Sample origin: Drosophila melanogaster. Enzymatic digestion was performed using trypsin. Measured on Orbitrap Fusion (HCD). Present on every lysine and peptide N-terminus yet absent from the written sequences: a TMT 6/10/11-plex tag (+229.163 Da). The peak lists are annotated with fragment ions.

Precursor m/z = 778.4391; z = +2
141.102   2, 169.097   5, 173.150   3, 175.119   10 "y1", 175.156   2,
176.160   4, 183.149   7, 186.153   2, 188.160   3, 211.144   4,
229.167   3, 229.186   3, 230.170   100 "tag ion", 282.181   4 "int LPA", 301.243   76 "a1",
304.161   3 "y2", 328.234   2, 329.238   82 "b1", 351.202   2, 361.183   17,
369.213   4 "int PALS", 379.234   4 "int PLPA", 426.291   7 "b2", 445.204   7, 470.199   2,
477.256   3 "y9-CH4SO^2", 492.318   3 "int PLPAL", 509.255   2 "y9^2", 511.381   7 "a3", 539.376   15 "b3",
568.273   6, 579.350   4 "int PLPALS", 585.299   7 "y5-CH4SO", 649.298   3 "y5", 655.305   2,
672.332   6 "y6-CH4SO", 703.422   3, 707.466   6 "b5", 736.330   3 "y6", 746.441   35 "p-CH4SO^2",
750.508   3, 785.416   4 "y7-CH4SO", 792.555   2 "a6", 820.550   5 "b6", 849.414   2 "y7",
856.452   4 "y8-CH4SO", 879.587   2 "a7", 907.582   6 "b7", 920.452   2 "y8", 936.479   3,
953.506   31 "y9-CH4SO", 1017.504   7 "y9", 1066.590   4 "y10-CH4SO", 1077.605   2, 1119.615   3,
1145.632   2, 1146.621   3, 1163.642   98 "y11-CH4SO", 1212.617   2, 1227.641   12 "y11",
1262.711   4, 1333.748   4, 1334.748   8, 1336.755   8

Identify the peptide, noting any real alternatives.
VPLPALSPTM(ox)ER, probability 99%

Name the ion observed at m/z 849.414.
m/z 849.414 is assigned as y7, that is, the last 7 residues (LSPTMER), charge 1+.